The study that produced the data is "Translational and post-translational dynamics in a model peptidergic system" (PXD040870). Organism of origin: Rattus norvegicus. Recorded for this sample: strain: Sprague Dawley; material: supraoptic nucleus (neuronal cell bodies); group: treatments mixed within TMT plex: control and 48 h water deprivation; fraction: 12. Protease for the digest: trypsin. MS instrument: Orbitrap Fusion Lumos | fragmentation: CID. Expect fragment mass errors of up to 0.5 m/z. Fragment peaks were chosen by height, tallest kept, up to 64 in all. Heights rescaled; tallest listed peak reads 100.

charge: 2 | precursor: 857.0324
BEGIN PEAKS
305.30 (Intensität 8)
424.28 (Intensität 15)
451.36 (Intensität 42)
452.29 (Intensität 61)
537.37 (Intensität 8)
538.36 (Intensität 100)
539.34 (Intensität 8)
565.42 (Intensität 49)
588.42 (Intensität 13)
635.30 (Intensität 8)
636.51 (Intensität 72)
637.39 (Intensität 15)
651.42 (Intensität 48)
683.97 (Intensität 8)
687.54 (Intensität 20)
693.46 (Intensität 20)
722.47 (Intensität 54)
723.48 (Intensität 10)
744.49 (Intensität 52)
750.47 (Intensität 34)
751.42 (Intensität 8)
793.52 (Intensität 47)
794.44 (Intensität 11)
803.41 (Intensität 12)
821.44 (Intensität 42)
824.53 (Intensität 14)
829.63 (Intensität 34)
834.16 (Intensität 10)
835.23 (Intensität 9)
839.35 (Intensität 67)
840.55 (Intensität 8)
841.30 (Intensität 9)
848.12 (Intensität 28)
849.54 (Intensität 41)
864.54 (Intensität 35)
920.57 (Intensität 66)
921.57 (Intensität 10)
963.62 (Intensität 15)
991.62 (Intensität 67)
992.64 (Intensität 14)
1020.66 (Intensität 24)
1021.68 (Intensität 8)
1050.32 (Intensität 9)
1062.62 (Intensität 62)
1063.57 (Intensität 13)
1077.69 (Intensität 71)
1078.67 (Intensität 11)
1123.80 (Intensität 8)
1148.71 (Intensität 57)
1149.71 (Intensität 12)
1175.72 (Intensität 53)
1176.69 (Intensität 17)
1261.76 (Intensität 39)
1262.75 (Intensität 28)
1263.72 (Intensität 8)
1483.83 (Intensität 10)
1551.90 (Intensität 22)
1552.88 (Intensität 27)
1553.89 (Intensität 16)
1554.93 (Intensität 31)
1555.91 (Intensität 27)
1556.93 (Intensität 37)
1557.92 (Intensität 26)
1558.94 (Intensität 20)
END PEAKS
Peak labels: 424.28 -> a_1, 451.36 -> y_1, 452.29 -> b_1, 537.37 -> a_2, 538.36 -> y_2, 539.34 -> y_2 iso1, 565.42 -> b_2, 636.51 -> b_3, 637.39 -> b_3 iso1, 651.42 -> y_3, 693.46 -> b_4, 722.47 -> y_4, 723.48 -> y_4 iso1, 750.47 -> b_5, 751.42 -> b_5 iso1, 793.52 -> y_5, 794.44 -> y_5 iso1, 848.12 -> precursor-H2O 2+, 849.54 -> b_6, 864.54 -> y_6, 920.57 -> b_7, 921.57 -> b_7 iso1, 963.62 -> y_7, 991.62 -> b_8, 992.64 -> b_8 iso1, 1020.66 -> y_8, 1021.68 -> y_8 iso1, 1062.62 -> b_9, 1063.57 -> b_9 iso1, 1077.69 -> y_9, 1078.67 -> y_9 iso1, 1148.71 -> y_10, 1149.71 -> y_10 iso1, 1175.72 -> b_10, 1176.69 -> b_10 iso1, 1261.76 -> y_11
Match: [TMTpro]-FLAGGVAAAISK[TMTpro] (very strong, 99%)
Elemental formula: C67[13C]14H135N15[15N]4O20; Calculated mass: 1712.0482 Da; Precursor mass error: +1.2 ppm; Intensity explained: 68%; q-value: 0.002; Order not fixed by the main ion series: none